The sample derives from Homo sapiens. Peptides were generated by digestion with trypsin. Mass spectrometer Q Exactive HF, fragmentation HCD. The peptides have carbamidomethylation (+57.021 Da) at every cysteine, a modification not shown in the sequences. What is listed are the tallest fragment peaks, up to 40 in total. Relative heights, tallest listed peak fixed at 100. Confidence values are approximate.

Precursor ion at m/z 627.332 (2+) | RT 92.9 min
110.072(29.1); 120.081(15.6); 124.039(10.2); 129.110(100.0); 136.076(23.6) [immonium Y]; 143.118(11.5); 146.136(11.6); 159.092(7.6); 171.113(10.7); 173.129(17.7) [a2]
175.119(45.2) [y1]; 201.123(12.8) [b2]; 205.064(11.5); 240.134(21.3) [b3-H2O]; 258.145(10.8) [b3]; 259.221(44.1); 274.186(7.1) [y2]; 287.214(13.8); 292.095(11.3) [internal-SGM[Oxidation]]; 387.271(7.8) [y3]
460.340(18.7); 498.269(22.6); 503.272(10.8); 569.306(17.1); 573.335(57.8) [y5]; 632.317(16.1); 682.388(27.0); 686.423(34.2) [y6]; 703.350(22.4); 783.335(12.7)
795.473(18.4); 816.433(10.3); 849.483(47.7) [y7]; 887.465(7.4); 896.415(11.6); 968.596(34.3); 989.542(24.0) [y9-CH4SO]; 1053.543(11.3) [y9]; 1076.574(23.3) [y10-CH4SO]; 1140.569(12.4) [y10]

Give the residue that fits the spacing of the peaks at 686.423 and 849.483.
The gap amounts to 163.060; the matching residue is tyrosine (Y) at residue mass 163.063.

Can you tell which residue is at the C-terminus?
Arginine, R.

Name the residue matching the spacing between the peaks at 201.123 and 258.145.
A residue mass of 57.021, that of glycine (G), matches the observed gap of 57.022.

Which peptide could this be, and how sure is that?
ISGM[Oxidation]YLGEIVR
Estimated confidence: 99%

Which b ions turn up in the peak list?
b2 and b3.